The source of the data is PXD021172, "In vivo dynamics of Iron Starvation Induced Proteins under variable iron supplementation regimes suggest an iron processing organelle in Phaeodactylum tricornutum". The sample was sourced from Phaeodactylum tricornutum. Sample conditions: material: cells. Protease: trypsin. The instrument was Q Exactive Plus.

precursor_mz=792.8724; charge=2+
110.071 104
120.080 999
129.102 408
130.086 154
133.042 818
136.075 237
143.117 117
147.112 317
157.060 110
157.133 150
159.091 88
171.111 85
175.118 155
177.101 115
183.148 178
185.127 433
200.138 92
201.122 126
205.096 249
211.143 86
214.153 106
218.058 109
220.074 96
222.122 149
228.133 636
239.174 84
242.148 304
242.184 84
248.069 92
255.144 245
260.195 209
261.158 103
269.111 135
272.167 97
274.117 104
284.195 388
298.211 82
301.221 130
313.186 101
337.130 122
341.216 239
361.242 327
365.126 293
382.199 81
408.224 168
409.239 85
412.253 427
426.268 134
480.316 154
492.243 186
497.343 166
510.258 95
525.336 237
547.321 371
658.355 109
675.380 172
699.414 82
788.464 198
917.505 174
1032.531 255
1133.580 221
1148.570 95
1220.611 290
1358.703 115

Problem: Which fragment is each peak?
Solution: imm F = 120.080, y_1-18 = 129.102, y_1-17 = 130.086, imm C(cam) = 133.042, y_1 = 147.112, imm W = 159.091, a_2 = 177.101, b_2 = 205.096, y_2-18 = 242.184, y_2 = 260.195, a_3 = 337.130, y_3 = 361.242, b_3 = 365.126, y_4 = 547.321, y_5-17 = 658.355, y_5 = 675.380, y_6 = 788.464, y_7 = 917.505, y_8 = 1032.531, y_9 = 1133.580, y_10 = 1220.611

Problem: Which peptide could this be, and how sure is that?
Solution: FGC(cam)STDELQWTLK
Conf.: 99%
Not ruled out: none in contention

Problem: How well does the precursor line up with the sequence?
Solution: With a calculated m/z of 792.8718, the error comes to +0.8 ppm.